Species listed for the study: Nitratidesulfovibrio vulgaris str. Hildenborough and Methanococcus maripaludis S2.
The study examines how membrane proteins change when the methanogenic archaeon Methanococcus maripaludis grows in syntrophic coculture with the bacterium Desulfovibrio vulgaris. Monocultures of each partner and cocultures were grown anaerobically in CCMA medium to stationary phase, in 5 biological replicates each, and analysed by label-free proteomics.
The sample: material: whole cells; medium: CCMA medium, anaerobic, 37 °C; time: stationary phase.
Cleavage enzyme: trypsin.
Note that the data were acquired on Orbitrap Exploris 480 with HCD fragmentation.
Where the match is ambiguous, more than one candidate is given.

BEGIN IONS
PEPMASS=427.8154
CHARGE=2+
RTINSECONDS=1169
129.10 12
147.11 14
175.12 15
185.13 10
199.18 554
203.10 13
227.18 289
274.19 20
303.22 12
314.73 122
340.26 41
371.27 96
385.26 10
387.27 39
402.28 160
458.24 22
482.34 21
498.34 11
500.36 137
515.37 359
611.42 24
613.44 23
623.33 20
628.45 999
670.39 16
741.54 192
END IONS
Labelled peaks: y5 at 628.45 | a2 at 199.18 | y4 at 515.37 | b2 at 227.18 | y6 at 741.54 | y3 at 402.28 | y5^2+ at 314.73 | y6^2+ at 371.27 | b3 at 340.26 | y5-17 at 611.42 | int(LIVR) at 482.34 | y1 at 147.11 | y1-18 at 129.10 | y2 at 303.22 | y4-17 at 498.34 | y3-17 at 385.26
Top hit: LLLIVRK (confidence 0.99)
Explained intensity: 90%
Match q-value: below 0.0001
From protein: Phosphonate ABC transporter, periplasmic phosphonate-binding protein, putative (DVU_1937, Q72AQ5)
Residues: 148-154
Organism: Nitratidesulfovibrio vulgaris
Observed mass: 853.616 Da